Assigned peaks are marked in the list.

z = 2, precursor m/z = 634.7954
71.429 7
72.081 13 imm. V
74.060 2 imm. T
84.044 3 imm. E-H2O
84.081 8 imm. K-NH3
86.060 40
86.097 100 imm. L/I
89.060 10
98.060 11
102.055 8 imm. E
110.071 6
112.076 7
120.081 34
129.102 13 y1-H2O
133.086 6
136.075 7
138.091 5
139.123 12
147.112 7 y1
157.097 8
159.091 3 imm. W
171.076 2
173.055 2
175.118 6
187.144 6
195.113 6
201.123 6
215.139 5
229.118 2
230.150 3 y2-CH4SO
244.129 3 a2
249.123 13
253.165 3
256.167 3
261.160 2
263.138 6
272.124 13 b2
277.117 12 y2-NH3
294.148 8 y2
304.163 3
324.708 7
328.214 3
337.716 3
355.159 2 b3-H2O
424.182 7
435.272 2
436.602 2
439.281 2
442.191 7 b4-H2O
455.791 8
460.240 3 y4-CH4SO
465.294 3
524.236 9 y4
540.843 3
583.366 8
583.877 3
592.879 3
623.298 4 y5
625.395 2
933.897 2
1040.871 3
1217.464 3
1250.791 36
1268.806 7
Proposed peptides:
1. [Carbamyl]-DLTSWVTEM[Oxidation]K	low, 60%
Measured neutral mass: 1267.576 Da

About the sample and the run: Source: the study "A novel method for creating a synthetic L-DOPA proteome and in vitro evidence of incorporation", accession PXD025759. Derived from Homo sapiens. Experimental condition: strain: SH-SY5Y; material: cell lysate tryptic digest (pooled, untreated cells); treatment: tyrosinase conversion; dose: tyrosinase:peptide 10:1. Proteins were subjected to digestion with trypsin. MS/MS acquired on Q Exactive.